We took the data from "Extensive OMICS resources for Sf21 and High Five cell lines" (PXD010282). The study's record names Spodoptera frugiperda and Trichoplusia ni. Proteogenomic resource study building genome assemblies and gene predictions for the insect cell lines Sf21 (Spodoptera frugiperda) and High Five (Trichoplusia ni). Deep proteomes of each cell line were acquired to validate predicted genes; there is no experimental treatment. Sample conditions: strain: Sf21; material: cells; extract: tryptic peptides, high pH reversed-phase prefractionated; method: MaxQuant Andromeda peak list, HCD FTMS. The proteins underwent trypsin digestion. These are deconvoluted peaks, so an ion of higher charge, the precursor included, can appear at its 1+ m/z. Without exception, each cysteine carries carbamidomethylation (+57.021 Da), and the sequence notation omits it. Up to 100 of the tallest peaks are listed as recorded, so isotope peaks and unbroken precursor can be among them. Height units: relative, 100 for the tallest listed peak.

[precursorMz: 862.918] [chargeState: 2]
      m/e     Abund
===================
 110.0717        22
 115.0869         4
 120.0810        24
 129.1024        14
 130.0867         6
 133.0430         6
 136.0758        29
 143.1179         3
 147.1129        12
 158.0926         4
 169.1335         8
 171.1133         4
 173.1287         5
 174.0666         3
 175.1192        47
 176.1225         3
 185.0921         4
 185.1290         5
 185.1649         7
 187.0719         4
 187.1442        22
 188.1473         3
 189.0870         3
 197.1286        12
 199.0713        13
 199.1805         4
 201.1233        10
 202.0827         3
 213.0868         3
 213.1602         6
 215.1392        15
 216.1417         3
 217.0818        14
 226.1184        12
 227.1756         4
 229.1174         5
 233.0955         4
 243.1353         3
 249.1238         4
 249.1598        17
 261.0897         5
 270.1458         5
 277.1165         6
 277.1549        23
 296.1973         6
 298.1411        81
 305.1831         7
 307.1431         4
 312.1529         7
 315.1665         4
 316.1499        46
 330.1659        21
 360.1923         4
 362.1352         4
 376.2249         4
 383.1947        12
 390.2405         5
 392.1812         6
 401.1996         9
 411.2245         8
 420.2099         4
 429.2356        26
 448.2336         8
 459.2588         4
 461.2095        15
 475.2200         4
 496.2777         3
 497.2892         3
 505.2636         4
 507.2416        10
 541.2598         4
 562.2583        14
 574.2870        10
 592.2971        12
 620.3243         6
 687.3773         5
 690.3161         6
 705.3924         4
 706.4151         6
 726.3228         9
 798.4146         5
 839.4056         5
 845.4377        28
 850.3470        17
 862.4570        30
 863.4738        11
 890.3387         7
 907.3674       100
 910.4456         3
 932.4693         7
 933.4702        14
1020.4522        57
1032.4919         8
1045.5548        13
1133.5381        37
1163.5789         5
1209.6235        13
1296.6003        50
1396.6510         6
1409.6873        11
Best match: DTVIYLLGCQTGNDR
Probability correct: 0.99
Intensity explained: 58% | Cleavages seen: 11 of 14 | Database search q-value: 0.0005 | Precursor neutral mass: 1723.821 Da | Order taken from the database: D1-T2, G12-D14
Ions assigned: 133.0430 imm C(cam), 136.0758 imm Y, 143.1179 internal LG-CO, 158.0926 y(1)-NH3, 171.1133 internal LG, 173.1287 internal TV-CO, 175.1192 y(1), 176.1225 y(1) 13C, 185.1649 internal VI-CO, 189.0870 a(2), 199.0713 b(2)-H2O, 199.1805 internal LL-CO, 201.1233 internal TV, 213.1602 internal VI, 217.0818 b(2), 227.1756 internal LL, 249.1598 internal IY-CO, 277.1549 internal IY, 298.1411 b(3)-H2O, 316.1499 b(3), 376.2249 internal VIY, 390.2405 internal IYL, 411.2245 b(4)-H2O, 429.2356 b(4), 461.2095 y(4), 562.2583 y(5), 574.2870 b(5)-H2O, 592.2971 b(5), 687.3773 b(6)-H2O, 690.3161 y(6), 850.3470 y(7), 890.3387 y(8)-NH3, 907.3674 y(8), 1020.4522 y(9), 1133.5381 y(10), 1163.5789 b(10), 1296.6003 y(11), 1409.6873 y(12)